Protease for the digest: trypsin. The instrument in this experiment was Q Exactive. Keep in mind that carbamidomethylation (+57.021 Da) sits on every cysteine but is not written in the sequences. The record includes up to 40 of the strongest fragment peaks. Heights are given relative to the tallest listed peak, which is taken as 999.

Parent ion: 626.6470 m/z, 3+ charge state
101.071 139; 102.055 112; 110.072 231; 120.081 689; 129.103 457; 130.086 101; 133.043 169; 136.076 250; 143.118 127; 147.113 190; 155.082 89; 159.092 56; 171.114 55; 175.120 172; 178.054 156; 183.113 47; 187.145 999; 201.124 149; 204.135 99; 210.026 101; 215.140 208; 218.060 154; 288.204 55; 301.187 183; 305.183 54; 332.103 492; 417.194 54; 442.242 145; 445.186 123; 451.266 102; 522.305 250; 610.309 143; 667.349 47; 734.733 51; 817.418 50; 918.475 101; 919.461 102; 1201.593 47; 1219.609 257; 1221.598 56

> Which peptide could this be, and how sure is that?
- TICGNIPGFTFDIHTGK, probability 99%

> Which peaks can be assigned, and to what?
immonium H 110.072, immonium F 120.081, y1-18 129.103, y1-17 130.086, immonium C(cam) 133.043, y1 147.113, internal PG 155.082, a2 187.145, y2 204.135, b2 215.140, internal CG 218.060, y3 305.183, internal CGN 332.103, y4 442.242, internal ICGN 445.186, y11^2 610.309, y7 817.418, y8 918.475, y11-18 1201.593, y11 1219.609

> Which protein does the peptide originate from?
Fibrillin-2 (FBN2, P35556, Homo sapiens), residues 1789 to 1805 (other genes whose proteins hold it: 1).

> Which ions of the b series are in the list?
b2.